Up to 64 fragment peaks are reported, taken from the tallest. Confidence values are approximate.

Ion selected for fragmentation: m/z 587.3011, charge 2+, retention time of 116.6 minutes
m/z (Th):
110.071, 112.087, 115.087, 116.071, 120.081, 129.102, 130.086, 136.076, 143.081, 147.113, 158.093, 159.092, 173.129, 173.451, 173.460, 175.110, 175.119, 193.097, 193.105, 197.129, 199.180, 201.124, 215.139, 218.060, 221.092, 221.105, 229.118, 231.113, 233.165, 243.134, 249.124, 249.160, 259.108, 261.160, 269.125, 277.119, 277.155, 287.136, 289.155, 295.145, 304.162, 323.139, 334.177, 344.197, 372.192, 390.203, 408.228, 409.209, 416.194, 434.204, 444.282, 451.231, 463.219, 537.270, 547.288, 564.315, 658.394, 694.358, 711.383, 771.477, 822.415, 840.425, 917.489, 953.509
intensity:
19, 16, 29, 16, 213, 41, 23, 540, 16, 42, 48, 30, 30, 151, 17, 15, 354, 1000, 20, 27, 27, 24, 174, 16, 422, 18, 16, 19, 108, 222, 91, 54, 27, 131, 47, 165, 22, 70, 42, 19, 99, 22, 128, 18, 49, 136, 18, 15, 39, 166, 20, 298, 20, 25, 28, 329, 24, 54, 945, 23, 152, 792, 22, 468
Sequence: GYLEFLFER [very high, 99%]
Error: +0.9 ppm
Backbone bonds with an ion: 7 of 8
Source protein: Phenylalanine--tRNA ligase beta subunit (pheT, D5RE82)
Protein positions: 621-629
Organism: Fusobacterium nucleatum
Observed mass: 1172.588 Da
Annotation: y1 at 175.12, y2 at 304.16, y3 at 451.23, y4 at 564.32, y5 at 711.38, y6 at 840.43, y7 at 953.51, b2 at 221.09, b3 at 334.18, b4 at 463.22, y1-NH3 at 158.09, y2-NH3 at 287.14, y3-NH3 at 434.20, y4-NH3 at 547.29, y5-NH3 at 694.36, y6-H2O at 822.42, a2 at 193.10, int(LE-CO) at 215.14, int(FL-CO) at 233.17, int(LE) at 243.13, int(EF-CO) at 249.12, int(YL-CO) at 249.16, int(EF-H2O) at 259.11, int(FL) at 261.16, int(EF) at 277.12, int(YL) at 277.16, int(LEF-H2O) at 372.19, int(LEF) at 390.20, int(FLF) at 408.23, int(EFLF) at 537.27, imm. R-NH3 at 112.09, imm. F at 120.08, imm. Y at 136.08

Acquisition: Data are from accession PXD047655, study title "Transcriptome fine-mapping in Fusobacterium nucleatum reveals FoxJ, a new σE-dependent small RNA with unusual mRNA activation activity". Biological source: Fusobacterium nucleatum subsp. nucleatum ATCC 23726. Recorded for this sample: strain: ATCC 23726; material: cells; genome: NZ_CP028109.1. The digestion used trypsin. The fragmentation method was HCD, and the measurements were made on Orbitrap Fusion.